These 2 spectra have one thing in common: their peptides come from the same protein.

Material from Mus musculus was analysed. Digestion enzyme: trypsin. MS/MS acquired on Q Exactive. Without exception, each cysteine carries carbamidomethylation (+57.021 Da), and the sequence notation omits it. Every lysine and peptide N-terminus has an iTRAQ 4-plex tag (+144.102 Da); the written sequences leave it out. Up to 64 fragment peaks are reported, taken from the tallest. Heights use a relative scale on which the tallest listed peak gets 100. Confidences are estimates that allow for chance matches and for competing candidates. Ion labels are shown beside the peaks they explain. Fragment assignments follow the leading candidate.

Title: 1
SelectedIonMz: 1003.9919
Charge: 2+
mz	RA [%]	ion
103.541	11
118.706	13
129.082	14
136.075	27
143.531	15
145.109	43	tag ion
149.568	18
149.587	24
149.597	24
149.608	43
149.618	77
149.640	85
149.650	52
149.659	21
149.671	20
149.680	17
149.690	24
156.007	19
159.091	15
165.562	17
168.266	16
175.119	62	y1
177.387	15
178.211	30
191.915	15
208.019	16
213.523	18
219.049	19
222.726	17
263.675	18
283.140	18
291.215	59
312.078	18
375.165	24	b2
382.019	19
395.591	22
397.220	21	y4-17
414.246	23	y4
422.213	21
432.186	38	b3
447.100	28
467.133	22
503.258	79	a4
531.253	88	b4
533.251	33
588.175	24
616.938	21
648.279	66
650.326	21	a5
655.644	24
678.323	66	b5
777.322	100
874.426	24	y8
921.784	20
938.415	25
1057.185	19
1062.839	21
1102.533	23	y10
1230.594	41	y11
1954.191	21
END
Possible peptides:
  DDGVFVQEVMQNSPAAR, probability 0.99

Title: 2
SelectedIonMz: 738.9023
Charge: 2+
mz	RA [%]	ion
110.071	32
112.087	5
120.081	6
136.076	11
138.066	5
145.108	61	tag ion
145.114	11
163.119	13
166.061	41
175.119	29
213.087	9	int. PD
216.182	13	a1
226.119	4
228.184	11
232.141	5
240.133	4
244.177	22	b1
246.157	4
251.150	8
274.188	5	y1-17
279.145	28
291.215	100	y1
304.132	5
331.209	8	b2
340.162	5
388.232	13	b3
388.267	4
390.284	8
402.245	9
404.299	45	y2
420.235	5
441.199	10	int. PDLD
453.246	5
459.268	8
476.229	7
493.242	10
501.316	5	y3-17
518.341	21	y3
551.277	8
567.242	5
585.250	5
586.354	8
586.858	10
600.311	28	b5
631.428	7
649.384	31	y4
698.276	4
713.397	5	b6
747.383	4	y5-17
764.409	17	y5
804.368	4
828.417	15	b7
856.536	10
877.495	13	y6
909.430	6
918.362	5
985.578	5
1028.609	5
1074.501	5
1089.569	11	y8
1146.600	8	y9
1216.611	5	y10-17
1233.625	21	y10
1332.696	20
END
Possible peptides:
  VSGPDLDMNLK, probability 0.99

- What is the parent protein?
  AHNAK nucleoprotein (Ahnak, E9Q616).